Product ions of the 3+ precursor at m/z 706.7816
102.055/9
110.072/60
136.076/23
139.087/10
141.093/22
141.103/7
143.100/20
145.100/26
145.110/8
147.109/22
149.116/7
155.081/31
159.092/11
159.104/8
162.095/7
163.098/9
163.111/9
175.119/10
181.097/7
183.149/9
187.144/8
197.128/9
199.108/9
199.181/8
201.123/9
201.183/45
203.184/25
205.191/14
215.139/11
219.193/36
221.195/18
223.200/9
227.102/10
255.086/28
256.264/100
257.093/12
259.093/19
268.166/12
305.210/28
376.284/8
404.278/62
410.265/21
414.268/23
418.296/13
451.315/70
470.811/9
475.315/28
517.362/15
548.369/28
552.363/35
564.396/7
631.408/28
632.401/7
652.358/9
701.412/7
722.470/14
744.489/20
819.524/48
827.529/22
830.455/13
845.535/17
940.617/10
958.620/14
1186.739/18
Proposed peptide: [iTRAQ8plex]-VLNLTLIDLPGITK[iTRAQ8plex] - almost certain, 99%
Mods: an iTRAQ 8-plex tag on the N-terminus and an iTRAQ 8-plex tag on K14 | Monoisotopic mass: 2117.3285 Da | Explained intensity: 35% | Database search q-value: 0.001 | Observed mass: 2117.323 Da | Order not fixed by the main ion series: I7-D8, G11-I12
Explained peaks:
102.055/9 <?>
110.072/60 <?>
136.076/23 <?>
139.087/10 <?>
141.093/22 <?>
141.103/7 <?>
143.100/20 <?>
145.100/26 <?>
145.110/8 <?>
147.109/22 <?>
149.116/7 <?>
155.081/31 <?>
159.092/11 <?>
159.104/8 <?>
162.095/7 <?>
163.098/9 <?>
163.111/9 <?>
175.119/10 <?>
181.097/7 <?>
183.149/9 <?>
187.144/8 <?>
197.128/9 <?>
199.108/9 <?>
199.181/8 <?>
201.123/9 <?>
201.183/45 <?>
203.184/25 <?>
205.191/14 <?>
215.139/11 <?>
219.193/36 <?>
221.195/18 <?>
223.200/9 <?>
227.102/10 <?>
255.086/28 <?>
256.264/100 <?>
257.093/12 <?>
259.093/19 <?>
268.166/12 <internal LPG>
305.210/28 <whole tag>
376.284/8 <a1>
404.278/62 <b1>
410.265/21 <y5^2>
414.268/23 <?>
418.296/13 <?>
451.315/70 <y1>
470.811/9 <?>
475.315/28 <?>
517.362/15 <b2>
548.369/28 <?>
552.363/35 <y2>
564.396/7 <?>
631.408/28 <b3>
632.401/7 <?>
652.358/9 <?>
701.412/7 <?>
722.470/14 <y4>
744.489/20 <b4>
819.524/48 <y5>
827.529/22 <b5-H2O>
830.455/13 <?>
845.535/17 <b5>
940.617/10 <b6-H2O>
958.620/14 <b6>
1186.739/18 <b8>

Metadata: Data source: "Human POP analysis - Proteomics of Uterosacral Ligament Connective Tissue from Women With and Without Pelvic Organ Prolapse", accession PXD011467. The sample under study is from Homo sapiens. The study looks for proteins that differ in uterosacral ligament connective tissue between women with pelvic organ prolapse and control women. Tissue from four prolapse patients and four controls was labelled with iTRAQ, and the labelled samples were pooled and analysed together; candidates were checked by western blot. Sample details: material: uterosacral ligament connective tissue. The protease used was trypsin. These spectra were measured on Q Exactive.